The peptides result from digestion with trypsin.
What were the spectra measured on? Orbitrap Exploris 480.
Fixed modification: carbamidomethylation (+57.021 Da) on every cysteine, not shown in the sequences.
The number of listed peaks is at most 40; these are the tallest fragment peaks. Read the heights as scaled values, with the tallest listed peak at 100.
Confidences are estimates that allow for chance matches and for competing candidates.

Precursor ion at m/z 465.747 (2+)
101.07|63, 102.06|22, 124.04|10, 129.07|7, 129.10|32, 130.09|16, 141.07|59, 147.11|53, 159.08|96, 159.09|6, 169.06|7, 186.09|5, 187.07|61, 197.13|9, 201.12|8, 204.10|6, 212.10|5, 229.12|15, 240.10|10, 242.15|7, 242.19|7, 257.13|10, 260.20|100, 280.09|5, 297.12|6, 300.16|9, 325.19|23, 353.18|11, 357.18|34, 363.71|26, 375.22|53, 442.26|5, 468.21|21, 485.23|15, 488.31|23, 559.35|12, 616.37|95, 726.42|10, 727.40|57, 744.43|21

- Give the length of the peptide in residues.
  Number of residues: 9.

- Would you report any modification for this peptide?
  The answer is no.

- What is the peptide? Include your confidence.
  GEQGAIDIK (prob. 0.99)

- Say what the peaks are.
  {"101.07": "immonium Q", "102.06": "immonium E", "129.07": "int. GA", "129.10": "y1-H2O", "130.09": "y1-NH3", "147.11": "y1", "159.08": "a2", "169.06": "b2-H2O", "186.09": "int. QG", "187.07": "b2", "201.12": "int. ID-CO", "229.12": "int. ID", "242.15": "int. GAI", "242.19": "y2-H2O", "257.13": "int. QGA", "260.20": "y2", "297.12": "b3-H2O", "300.16": "int. AID", "357.18": "int. GAID", "363.71": "y7-H2O++", "375.22": "y3", "488.31": "y4", "559.35": "y5", "616.37": "y6", "726.42": "y7-H2O", "727.40": "y7-NH3", "744.43": "y7"}

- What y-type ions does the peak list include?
  y1, y2, y3, y4, y5, y6 and y7.

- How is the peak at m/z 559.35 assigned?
  That peak, m/z 559.35, is y5: the last 5 residues (AIDIK), charge 1+.

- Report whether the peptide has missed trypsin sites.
  Count: 0.